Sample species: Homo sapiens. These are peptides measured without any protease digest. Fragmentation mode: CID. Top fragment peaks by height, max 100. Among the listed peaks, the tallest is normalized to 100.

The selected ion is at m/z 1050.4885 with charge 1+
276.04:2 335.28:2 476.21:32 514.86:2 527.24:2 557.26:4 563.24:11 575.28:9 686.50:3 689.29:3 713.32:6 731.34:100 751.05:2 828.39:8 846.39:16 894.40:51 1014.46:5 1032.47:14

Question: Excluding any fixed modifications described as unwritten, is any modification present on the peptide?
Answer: Modifications to report: none.

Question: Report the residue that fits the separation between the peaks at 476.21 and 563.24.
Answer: Between the peaks lies a gap of 87.03, matching serine (S), for which the residue mass is 87.03.

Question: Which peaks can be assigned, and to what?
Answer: 476.21 is y_4 | 527.24 is int PASPSS | 557.26 is b_6-H2O | 563.24 is y_5 | 575.28 is b_6 | 713.32 is y_7-H2O | 731.34 is y_7 | 828.39 is b_9-H2O | 846.39 is b_9 | 894.40 is y_8 | 1032.47 is precursor-H2O

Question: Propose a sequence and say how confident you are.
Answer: {"GVYPASPSSW": "confident, 99%"}

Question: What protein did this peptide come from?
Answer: Carnitine O-palmitoyltransferase 1, liver isoform (CPT1A, P50416), residues 53 to 62.